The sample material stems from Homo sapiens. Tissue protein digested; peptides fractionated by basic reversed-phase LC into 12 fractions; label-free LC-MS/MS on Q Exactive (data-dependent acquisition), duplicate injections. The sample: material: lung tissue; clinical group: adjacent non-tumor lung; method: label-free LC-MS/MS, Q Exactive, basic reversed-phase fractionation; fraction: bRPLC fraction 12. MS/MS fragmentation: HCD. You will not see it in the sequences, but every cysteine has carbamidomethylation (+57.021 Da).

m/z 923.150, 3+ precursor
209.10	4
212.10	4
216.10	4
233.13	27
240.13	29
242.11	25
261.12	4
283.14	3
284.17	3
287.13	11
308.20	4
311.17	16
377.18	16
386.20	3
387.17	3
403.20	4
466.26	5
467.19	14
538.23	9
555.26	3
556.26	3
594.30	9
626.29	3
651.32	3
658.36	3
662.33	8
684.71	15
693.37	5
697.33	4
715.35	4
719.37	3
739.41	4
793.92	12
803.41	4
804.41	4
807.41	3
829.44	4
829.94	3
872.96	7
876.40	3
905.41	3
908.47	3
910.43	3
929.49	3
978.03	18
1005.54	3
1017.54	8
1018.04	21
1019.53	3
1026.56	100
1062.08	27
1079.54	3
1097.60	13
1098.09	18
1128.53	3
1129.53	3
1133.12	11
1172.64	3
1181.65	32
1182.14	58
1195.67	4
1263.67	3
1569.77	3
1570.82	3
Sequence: SGPYPAAAPPLSAPNYPTISRPLICR with an M+1 precursor (90%)
Mods: only the fixed ones
Monoisotopic mass: 2765.4323 Da
Protein match: Fibulin-5 (FBLN5, Q9UBX5)
Protein positions: 89-114
Observed mass: 2766.428 Da (M+1 peak)
Identified fragments: internal PN at 212.10 | internal PY-28 at 233.13 | internal PAA at 240.13 | b(3) at 242.11 | internal PY at 261.12 | internal APN at 283.14 | internal PPL at 308.20 | internal PAAA at 311.17 | b(4)-18 at 387.17 | internal YPAA at 403.20 | internal PPLSA at 466.26 | b(6)-18 at 555.26 | b(6)-18 isotope at 556.26 | b(7)-18 at 626.29 | y(5) at 658.36 | b(8)-18 at 697.33 | b(8) at 715.35 | y(13)^2 at 793.92 | y(14)^2 at 829.44 | y(15)^2 at 872.96 | y(16)^2 at 929.49 | y(17)^2 at 978.03 | y(18)-18^2 at 1017.54 | y(18)-17^2 at 1018.04 | y(18)^2 at 1026.56 | y(19)^2 at 1062.08 | y(20)^2 at 1097.60 | y(21)^2 at 1133.12 | y(22)-18^2 at 1172.64 | y(22)^2 at 1181.65 | y(10)-17 at 1195.67